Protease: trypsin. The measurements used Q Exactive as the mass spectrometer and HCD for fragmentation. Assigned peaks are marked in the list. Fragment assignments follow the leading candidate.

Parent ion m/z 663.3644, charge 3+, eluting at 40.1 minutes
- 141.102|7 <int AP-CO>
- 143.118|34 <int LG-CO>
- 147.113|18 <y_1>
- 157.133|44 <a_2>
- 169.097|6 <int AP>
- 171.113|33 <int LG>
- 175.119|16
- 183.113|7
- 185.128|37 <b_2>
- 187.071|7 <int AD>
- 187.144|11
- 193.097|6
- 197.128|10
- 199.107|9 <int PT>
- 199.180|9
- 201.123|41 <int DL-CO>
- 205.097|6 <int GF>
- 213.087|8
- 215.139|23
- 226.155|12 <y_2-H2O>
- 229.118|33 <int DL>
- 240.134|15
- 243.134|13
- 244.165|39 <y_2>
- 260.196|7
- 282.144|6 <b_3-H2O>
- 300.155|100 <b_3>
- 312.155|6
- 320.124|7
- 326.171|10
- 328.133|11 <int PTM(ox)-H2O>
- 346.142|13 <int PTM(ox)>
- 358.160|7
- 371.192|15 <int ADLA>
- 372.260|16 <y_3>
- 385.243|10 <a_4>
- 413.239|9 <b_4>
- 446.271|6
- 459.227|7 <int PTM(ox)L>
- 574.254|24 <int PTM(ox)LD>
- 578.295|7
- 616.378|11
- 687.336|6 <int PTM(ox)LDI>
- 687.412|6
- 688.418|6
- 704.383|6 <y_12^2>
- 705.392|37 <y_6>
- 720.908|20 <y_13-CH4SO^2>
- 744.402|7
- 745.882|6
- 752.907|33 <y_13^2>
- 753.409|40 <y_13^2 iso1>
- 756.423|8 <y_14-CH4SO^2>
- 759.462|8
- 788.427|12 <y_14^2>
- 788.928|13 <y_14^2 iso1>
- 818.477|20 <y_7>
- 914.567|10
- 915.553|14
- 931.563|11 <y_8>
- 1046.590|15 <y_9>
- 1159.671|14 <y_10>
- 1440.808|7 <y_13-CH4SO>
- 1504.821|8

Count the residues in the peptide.
18 residues in total.

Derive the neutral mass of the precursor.
That works out to 1987.071 Da: (m/z − 1.00728) × 3.

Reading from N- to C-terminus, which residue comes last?
That is lysine (K).

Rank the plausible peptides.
{"LADLAPTM(ox)LDILGFEKPK": 0.99}

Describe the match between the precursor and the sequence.
The calculated value is m/z 663.3639, and the resulting error is +0.7 ppm.

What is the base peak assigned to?
mz=300.155; ion=b_3; description=the first 3 residues (LAD), charge 1+

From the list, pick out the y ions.
y1, y2, y3, y6, y7, y8, y9, y10, y12, y13 and y14.